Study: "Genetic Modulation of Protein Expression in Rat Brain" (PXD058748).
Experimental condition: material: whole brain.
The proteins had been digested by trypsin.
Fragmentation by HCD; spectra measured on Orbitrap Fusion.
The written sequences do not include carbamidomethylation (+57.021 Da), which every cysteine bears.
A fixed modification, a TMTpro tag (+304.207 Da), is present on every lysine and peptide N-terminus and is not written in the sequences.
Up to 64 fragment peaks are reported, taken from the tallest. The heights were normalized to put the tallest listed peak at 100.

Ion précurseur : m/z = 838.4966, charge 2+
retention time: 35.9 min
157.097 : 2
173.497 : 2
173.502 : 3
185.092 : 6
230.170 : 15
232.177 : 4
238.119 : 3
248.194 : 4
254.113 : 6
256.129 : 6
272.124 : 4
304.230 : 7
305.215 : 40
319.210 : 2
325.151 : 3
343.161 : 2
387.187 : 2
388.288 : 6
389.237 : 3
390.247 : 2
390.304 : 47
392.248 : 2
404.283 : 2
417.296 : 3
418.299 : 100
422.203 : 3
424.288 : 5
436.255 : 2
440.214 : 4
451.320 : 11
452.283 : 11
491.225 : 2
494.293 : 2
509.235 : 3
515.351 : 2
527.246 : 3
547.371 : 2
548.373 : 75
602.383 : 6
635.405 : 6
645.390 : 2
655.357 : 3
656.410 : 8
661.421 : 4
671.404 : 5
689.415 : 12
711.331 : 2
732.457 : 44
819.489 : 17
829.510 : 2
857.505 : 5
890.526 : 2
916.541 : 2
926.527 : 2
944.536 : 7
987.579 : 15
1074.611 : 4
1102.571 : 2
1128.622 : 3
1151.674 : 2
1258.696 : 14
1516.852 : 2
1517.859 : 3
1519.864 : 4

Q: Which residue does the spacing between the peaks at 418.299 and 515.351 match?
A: The residue mass of proline (P) is 97.053, which matches the gap of 97.052.

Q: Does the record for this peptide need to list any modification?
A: None.

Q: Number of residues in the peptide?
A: It contains 11 residues.

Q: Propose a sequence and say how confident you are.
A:
- LPSSPASPSPK - near certain

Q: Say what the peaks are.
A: 418.299: b(1), 548.373: y(2), 390.304: a(1), 732.457: y(4), 305.215: tag ion, 819.489: y(5), 987.579: y(7), 1258.696: y(10), 689.415: b(4), 451.320: y(1), 944.536: b(7), 602.383: b(3), 256.129: int(SPA), 635.405: y(3), 254.113: int(PSS-H2O), 185.092: int(PS), 671.404: b(4)-H2O, 857.505: b(6), 272.124: int(PSS), 1074.611: y(8), 661.421: a(4), 440.214: int(PSSPA), 238.119: int(SPA-H2O), 527.246: int(PSSPAS), 1128.622: b(9), 494.293: y(7) 2+, 343.161: int(SSPA), 515.351: b(2), 926.527: b(7)-H2O, 157.097: int(PS-CO), 890.526: y(6), 916.541: a(7), 829.510: a(6)